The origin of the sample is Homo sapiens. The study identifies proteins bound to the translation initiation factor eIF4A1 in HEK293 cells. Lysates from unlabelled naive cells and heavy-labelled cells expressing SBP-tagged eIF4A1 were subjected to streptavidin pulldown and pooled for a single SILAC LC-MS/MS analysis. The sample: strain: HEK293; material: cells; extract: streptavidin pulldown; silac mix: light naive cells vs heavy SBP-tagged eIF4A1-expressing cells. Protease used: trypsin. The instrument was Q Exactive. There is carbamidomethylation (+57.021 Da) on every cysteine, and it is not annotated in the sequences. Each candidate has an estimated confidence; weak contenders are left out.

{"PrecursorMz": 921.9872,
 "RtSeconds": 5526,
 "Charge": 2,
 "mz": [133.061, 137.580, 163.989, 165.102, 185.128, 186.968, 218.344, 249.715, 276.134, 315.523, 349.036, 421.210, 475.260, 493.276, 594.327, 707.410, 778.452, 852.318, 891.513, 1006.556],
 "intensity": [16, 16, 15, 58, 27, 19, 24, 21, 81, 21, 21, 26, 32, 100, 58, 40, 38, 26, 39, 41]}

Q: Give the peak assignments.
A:
y1 +R(+10): 185.128
y4 +PPN: 493.276
y5 +T: 594.327
y6 +I: 707.410
y7 +A: 778.452
y9 +DI: 1006.556
b2 +FQ: 276.134

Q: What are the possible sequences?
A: FQIGDYLDIAITPPNR(+10), probability 0.99